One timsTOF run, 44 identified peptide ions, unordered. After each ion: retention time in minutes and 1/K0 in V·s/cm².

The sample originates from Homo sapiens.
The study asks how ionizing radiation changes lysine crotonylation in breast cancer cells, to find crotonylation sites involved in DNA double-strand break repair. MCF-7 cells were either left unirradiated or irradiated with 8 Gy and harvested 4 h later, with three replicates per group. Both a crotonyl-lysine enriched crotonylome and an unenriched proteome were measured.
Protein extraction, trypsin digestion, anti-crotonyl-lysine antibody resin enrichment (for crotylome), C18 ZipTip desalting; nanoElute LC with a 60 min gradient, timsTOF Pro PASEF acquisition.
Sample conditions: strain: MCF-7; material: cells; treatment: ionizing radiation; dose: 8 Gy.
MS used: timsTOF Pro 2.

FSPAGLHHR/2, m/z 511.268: 0.2 min, 1/K0 0.872
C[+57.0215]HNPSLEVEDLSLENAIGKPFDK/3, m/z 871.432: 56.4 min, 1/K0 1.100
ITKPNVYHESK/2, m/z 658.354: 4.3 min, 1/K0 0.990
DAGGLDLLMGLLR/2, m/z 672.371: 88.2 min, 1/K0 0.973
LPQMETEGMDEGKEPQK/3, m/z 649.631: 17.2 min, 1/K0 0.937
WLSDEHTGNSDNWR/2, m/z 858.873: 19.0 min, 1/K0 1.061
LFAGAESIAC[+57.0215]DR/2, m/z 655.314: 29.2 min, 1/K0 0.961
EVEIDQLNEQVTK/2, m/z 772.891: 31.4 min, 1/K0 1.018
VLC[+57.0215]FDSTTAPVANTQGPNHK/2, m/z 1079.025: 27.5 min, 1/K0 1.229
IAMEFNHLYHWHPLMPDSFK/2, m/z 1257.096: 58.3 min, 1/K0 1.353
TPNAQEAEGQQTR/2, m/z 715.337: 5.0 min, 1/K0 0.966
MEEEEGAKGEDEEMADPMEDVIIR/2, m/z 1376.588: 50.5 min, 1/K0 1.327
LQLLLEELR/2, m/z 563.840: 60.6 min, 1/K0 0.917
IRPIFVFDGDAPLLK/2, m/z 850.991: 67.9 min, 1/K0 1.133
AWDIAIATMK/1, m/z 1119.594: 50.0 min, 1/K0 1.243
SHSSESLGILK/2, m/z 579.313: 13.0 min, 1/K0 0.904
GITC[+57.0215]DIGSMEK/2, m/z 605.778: 21.9 min, 1/K0 0.907
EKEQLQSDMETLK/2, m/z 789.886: 16.5 min, 1/K0 1.065
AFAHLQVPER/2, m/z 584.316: 19.4 min, 1/K0 0.914
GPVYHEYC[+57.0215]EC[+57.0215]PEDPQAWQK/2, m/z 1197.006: 26.2 min, 1/K0 1.242
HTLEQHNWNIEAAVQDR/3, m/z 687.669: 26.8 min, 1/K0 0.888
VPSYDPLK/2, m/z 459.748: 22.2 min, 1/K0 0.836
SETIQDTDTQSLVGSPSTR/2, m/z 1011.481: 27.0 min, 1/K0 1.139
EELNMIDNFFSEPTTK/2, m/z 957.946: 70.1 min, 1/K0 1.164
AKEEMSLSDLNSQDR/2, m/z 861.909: 19.0 min, 1/K0 1.077
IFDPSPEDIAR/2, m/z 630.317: 35.9 min, 1/K0 0.935
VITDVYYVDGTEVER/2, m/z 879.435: 40.6 min, 1/K0 1.100
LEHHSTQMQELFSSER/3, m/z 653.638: 19.4 min, 1/K0 0.877
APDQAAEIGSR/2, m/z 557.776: 7.1 min, 1/K0 0.871
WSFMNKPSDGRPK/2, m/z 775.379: 13.5 min, 1/K0 1.038
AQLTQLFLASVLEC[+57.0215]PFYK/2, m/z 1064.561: 86.1 min, 1/K0 1.247
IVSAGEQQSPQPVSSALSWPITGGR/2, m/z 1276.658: 59.3 min, 1/K0 1.309
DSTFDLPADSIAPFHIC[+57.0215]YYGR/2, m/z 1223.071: 75.1 min, 1/K0 1.277
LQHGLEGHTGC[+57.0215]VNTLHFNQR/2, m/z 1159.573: 14.9 min, 1/K0 1.253
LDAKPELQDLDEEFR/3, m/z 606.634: 47.1 min, 1/K0 0.847
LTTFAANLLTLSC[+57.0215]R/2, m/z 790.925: 66.7 min, 1/K0 1.066
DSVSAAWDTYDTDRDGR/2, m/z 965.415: 28.4 min, 1/K0 1.177
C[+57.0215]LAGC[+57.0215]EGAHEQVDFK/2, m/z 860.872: 15.3 min, 1/K0 1.118
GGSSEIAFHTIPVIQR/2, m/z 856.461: 41.7 min, 1/K0 1.135
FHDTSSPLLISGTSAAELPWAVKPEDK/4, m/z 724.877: 61.7 min, 1/K0 0.982
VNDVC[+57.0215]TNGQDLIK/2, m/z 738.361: 21.6 min, 1/K0 1.024
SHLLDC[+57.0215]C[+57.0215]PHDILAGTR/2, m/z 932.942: 28.8 min, 1/K0 1.129
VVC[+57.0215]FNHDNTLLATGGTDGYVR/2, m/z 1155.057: 39.9 min, 1/K0 1.273
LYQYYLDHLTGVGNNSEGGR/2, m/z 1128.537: 44.4 min, 1/K0 1.271